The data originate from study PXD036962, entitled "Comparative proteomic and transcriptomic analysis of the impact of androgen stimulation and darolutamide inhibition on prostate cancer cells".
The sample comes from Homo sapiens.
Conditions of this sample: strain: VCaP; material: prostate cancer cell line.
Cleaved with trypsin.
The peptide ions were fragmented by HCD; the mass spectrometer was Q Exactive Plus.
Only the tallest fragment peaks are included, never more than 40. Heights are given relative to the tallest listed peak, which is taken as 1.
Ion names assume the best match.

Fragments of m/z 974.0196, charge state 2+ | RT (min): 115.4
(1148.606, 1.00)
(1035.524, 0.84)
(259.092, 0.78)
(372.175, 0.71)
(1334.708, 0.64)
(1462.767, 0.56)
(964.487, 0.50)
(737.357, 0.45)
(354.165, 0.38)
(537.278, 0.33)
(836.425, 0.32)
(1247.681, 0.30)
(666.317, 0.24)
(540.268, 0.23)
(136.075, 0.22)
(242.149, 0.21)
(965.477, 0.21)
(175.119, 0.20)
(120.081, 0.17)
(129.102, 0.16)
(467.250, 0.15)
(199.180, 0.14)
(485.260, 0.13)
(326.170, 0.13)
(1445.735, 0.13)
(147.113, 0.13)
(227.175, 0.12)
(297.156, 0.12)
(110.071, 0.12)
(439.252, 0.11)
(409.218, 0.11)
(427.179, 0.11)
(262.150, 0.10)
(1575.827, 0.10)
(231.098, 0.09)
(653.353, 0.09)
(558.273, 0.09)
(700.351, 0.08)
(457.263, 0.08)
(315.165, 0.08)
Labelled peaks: y1 +R = 175.119; y2 +S = 262.150; y3 +F = 409.218; y4 +Q = 537.278; y5 +E = 666.317; y6 +A = 737.357; y7 +V = 836.425; y8 +Q = 964.487; y9 +A = 1035.524; y10 +L = 1148.606; y11 +V = 1247.681; y12 +S = 1334.708; y13 +Q = 1462.767; b2 +EE = 259.092; b3 +L = 372.175; b4 +I = 485.260; b6 +QS = 700.351; y13-NH3 = 1445.735; b3-H2O = 354.165; b4-H2O = 467.250; a2 = 231.098; a4 = 457.263; int. LI-CO = 199.180; int. LI = 227.175; int. IQ = 242.149; int. QSV-H2O = 297.156; int. QSV = 315.165; imm. F = 120.081
Call: EELIQSVLAQVAEQFSR - 90%
Monoisotopic mass: 1946.0109 Da; Matched intensity: 84%; Bond coverage: 15 of 16; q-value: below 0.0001; Source protein: High affinity cGMP-specific 3',5'-cyclic phosphodiesterase 9A (PDE9A, O76083); Protein positions: 150-166; Measured neutral mass: 1946.025 Da; Order not fixed by the main ion series: none